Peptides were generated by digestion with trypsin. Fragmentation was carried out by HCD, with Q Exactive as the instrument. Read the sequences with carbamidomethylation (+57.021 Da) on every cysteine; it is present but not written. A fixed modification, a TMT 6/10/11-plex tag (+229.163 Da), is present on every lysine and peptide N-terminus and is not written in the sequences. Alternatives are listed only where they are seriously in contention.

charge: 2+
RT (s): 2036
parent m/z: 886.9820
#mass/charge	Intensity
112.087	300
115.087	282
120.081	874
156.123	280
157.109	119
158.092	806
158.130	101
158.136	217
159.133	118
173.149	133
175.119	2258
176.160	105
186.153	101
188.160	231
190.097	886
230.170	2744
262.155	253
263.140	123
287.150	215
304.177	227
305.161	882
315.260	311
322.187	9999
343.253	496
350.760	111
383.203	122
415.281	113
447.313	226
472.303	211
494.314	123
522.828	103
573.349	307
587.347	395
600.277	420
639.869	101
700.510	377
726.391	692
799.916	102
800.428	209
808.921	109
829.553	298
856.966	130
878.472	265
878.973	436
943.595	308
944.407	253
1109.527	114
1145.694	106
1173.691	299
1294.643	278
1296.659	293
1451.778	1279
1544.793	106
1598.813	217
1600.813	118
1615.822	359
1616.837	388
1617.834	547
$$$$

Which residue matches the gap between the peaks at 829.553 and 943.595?
Delta = 114.042; match: asparagine (N) (residue mass 114.043).

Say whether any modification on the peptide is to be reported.
Modified: yes (deamidation on N8).

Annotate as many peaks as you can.
175.12 [y1]; 322.19 [y2]; 600.28 [y4]; 944.41 [y7]; 343.25 [b1]; 700.51 [b2]; 829.55 [b3]; 943.60 [b4]; 522.83 [b5++]; 1173.69 [b6]; 587.35 [b6++]; 1451.78 [b8]; 726.39 [b8++]; 157.11 [y1-H2O]; 158.09 [y1-NH3]; 304.18 [y2-H2O]; 305.16 [y2-NH3]; 315.26 [a1]; 1145.69 [a6]; 878.47 [prec-NH3++]; 112.09 [Imm-R-NH3]; 120.08 [Imm-F]; 230.17 [cleaved tag]; 878.97 [prec-NH3++ 13C]

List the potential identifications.
LKENTEYN[Deamidated]FR
Match confidence: confident
Other possibilities: none in contention

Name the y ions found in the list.
y1, y2, y4 and y7.

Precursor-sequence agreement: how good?
m/z calculated: 886.9828. Resulting error: -0.9 ppm.